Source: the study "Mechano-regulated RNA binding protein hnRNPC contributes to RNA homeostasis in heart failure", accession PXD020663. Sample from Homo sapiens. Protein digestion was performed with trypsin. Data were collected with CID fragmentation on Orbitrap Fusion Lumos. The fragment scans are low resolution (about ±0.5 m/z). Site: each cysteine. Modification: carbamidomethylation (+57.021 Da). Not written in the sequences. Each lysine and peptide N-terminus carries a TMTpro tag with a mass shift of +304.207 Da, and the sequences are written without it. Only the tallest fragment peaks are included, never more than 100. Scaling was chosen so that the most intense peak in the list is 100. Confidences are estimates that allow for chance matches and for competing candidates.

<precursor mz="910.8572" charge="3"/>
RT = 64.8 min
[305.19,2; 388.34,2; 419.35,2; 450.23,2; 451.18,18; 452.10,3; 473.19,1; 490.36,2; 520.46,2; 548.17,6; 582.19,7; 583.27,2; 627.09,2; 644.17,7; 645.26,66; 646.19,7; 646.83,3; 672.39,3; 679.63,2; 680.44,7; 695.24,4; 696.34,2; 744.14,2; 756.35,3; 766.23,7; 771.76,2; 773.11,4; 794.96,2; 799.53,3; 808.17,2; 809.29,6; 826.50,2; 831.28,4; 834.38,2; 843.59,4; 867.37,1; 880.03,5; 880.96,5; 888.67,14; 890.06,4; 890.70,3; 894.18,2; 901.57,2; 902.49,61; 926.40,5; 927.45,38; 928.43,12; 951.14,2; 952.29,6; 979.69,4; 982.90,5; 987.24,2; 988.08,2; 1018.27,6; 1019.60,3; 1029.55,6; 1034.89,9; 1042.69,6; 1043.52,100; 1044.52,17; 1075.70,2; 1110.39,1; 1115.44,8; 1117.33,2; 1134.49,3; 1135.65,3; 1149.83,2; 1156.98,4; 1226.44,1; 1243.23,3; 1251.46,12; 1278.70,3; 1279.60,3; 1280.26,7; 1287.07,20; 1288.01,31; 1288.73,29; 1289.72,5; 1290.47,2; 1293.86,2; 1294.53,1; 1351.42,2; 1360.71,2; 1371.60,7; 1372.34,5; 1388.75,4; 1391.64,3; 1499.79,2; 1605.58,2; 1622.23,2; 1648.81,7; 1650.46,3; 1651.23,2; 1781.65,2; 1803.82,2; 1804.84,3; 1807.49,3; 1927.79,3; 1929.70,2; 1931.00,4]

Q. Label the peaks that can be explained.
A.
| m/z | ion |
|---|---|
| 451.18 | y_1 +K |
| 548.17 | y_2 +P |
| 645.26 | y_3 +P |
| 927.45 | y_6 +PGQ |
| 680.44 | y_7++ +K |
| 890.06 | y_10++ +YQQ |
| 982.90 | y_11++ +W |
| 582.19 | b_2 +NY |
| 695.24 | b_3 +L |
| 766.23 | b_4 +A |
| 952.29 | b_5 +W |
| 1115.44 | b_6 +Y |
| 1371.60 | b_8 +QQ |
| 902.49 | b_9++ +K |
| 951.14 | b_10++ +P |
| 1043.52 | b_12++ +GQ |
| 756.35 | y_4-NH3 |
| 1034.89 | b_12-NH3++ or b_12-H2O++ |
| 452.10 | y_1 M+1 |
| 583.27 | b_2 M+1 |
| 646.19 | y_3 M+1 |
| 696.34 | b_3 M+1 |
| 928.43 | y_6 M+1 |

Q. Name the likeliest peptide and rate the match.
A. NYLAWYQQKPGQPPK
Reliability: 0.99

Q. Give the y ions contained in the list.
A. y1, y2, y3, y6, y7, y10 and y11.

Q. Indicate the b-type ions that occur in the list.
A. b2, b3, b4, b5, b6, b8, b9, b10 and b12.